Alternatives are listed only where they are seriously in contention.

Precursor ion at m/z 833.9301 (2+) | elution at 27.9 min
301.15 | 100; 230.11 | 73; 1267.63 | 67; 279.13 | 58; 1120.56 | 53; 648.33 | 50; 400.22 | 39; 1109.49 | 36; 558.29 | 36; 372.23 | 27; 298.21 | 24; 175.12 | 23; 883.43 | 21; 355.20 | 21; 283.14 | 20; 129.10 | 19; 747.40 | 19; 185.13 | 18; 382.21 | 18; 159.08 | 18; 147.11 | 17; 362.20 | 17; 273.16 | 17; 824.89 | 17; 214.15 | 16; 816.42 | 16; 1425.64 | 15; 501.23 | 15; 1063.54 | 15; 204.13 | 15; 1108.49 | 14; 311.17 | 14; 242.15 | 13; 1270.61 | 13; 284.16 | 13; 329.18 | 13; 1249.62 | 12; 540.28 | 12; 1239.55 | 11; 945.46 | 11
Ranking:
1) TGAAVFGTQSVGTQSAGK (99%)
Chemical formula: C70H115N21O26
Theoretical neutral mass: 1665.8322 Da
Precursor mass error: +8.1 ppm
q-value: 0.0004
From protein: E3 SUMO-protein ligase RanBP2 (RANBP2, P49792)
Protein positions: 2875-2892
Observed mass: 1665.846 Da
Peak assignments:
* 147.11 = y1
* 204.13 = y2
* 362.20 = y4
* 648.33 = y7
* 747.40 = y8
* 1063.54 = y11
* 1120.56 = y12
* 1267.63 = y13
* 159.08 = b2
* 230.11 = b3
* 301.15 = b4
* 400.22 = b5
* 129.10 = y1-18
* 816.42 = y9-18
* 945.46 = y10-17
* 1249.62 = y13-18
* 283.14 = b4-18
* 382.21 = b5-18
* 273.16 = a4
* 372.23 = a5
* 242.15 = int(AAV)

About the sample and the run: Organism(s): Homo sapiens. The study asks how meningitis-causing bacteria (NMEC, GBS and SPN) cross the blood-brain barrier, testing whether bacteria-containing vesicles fuse with transferrin receptor vesicles to allow transcytosis in human brain microvascular endothelial cells. Bacteria-containing vesicles were isolated magnetically from infected cells for proteomic analysis. Peptides were produced with trypsin as the protease. Precursors were fragmented using HCD; instrument: Q Exactive HF.